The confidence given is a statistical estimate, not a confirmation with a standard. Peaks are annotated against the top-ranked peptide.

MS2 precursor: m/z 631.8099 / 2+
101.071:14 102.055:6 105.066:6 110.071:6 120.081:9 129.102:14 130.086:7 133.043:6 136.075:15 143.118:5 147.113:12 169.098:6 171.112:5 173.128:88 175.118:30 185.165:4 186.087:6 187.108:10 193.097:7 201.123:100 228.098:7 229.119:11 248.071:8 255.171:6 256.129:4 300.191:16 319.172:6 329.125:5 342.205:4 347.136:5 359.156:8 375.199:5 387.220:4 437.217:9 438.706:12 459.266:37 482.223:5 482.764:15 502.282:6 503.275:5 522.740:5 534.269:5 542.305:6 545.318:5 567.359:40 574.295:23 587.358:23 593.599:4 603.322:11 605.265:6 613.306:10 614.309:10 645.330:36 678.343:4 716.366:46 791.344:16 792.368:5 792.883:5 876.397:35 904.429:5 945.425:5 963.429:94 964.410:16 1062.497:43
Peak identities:
m/z 175.118: y1
m/z 459.266: y4
m/z 574.295: y5
m/z 645.330: y6
m/z 716.366: y7
m/z 876.397: y8
m/z 438.706: y8++
m/z 963.429: y9
m/z 482.223: y9++
m/z 1062.497: y10
m/z 201.123: b2
m/z 300.191: b3
m/z 387.220: b4
m/z 945.425: y9-H2O
m/z 173.128: a2
m/z 169.098: internal-VS-H2O
m/z 186.087: internal-GQ
m/z 187.108: internal-VS
m/z 248.071: internal-SC(cam)
m/z 329.125: internal-VSC(cam)-H2O
m/z 347.136: internal-VSC(cam)
m/z 101.071: immonium Q
m/z 133.043: immonium C(cam)
Proposed peptides:
  SIVSC(cam)AADGQVR - confident, 99%
Modified residues: carbamidomethylation on C5 | Formula: C50H87N17O19S | Calculated mass: 1261.6085 Da | Error: -2.6 ppm | Intensity explained: 64% | Bond coverage: 8 of 11 | Observed mass: 1261.605 Da

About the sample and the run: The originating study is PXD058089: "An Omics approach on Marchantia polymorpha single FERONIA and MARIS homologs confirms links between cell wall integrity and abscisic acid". Sample: Marchantia polymorpha. Recorded for this sample: run type: fraction series; material: thallus with rhizoids; pooled conditions: Tak-1, Tak-2, Mpfer-1, Mpmri-1; extract: strong cation exchange fractionation; fraction: SCX fraction 6. Proteins were subjected to digestion with trypsin. Tandem mass spectra were obtained on Q Exactive Plus by means of HCD fragmentation.